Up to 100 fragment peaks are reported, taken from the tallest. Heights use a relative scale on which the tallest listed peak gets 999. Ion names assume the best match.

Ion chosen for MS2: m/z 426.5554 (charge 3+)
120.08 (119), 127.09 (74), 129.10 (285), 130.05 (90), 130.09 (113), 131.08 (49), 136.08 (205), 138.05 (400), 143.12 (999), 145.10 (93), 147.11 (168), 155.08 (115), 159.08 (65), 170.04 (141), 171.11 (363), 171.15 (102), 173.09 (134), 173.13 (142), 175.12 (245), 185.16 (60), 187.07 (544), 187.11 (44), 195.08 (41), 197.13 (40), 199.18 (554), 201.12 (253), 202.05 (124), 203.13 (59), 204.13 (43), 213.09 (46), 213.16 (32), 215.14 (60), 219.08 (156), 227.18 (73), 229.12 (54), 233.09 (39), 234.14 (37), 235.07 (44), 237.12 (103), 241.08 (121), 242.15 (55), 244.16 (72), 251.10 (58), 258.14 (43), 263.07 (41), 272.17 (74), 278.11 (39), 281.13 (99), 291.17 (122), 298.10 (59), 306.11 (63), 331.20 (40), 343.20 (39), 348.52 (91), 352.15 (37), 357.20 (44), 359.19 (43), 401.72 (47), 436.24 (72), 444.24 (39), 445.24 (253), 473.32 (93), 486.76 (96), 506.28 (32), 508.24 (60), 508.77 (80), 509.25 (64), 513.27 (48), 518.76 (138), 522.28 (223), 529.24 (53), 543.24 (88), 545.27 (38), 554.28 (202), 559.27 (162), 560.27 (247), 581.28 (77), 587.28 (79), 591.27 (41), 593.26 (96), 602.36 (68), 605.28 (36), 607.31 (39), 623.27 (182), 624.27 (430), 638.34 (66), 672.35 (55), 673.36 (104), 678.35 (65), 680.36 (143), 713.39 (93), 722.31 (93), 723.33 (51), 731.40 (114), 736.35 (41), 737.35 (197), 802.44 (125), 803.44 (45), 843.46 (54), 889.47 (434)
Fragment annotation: a2 at 143.12 | b2 at 171.11 | y1 at 175.12 | b3 at 242.15 | int. AM[+15.9949]S at 306.11 | y6-H2O++ at 357.20 | y7++ at 401.72 | y8-H2O++ at 436.24 | y8++ at 445.24 | y4 at 473.32 | y9-CH4SO++ at 486.76 | y9++ at 518.76 | y10-CH4SO++ at 522.28 | y10-H2O++ at 545.27 | y10++ at 554.28 | y5 at 602.36 | y6-H2O at 713.39 | y6 at 731.40 | y7 at 802.44 | y8 at 889.47
Best candidate: AVAM[+15.9949]SAT[+27.9949]EGLKR (90%)
Modifications: oxidation on M4 and formylation on T7
Molecular formula: C52H92N16O19S
Calculated mass: 1276.6445 Da
Precursor mass error: -0.1 ppm
Explained intensity: 31%
From protein: ATP synthase subunit beta, chloroplastic (atpB, P19366)
Residues: 76-87
Neutral mass: 1276.644 Da
Residues the ladder does not order: A1-V2, G9-K11

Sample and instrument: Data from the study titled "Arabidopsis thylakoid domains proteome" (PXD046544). Sample from Arabidopsis thaliana. Digestion protease: trypsin. The instrument in this experiment was Q Exactive; ions were fragmented by HCD.